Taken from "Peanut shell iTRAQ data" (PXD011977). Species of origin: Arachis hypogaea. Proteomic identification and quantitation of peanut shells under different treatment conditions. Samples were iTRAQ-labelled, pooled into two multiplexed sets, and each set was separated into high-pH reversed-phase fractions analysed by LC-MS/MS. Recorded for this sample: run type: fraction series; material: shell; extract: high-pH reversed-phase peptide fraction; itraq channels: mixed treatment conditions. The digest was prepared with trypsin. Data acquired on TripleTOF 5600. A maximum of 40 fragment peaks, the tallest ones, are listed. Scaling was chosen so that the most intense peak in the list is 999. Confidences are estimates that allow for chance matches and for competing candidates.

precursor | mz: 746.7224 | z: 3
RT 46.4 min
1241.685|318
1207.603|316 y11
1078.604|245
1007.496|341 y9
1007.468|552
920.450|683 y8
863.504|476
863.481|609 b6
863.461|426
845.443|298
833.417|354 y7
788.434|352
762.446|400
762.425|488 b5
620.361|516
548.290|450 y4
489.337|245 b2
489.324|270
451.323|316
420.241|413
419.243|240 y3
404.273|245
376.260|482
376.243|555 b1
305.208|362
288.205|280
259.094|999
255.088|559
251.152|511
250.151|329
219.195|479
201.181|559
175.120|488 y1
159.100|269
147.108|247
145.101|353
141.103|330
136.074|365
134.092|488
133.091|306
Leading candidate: [+304.2054]-ALTGDTPASLSSGLDELMR
ID confidence: almost certain
Mods: an iTRAQ 8-plex tag on the N-terminus | Formula: C87[13C]7H160N25[15N]O34S | Monoisotopic mass: 2237.1516 Da | Precursor mass error: -2.8 ppm | Backbone bonds with an ion: 11 of 18 | Measured neutral mass: 2237.145 Da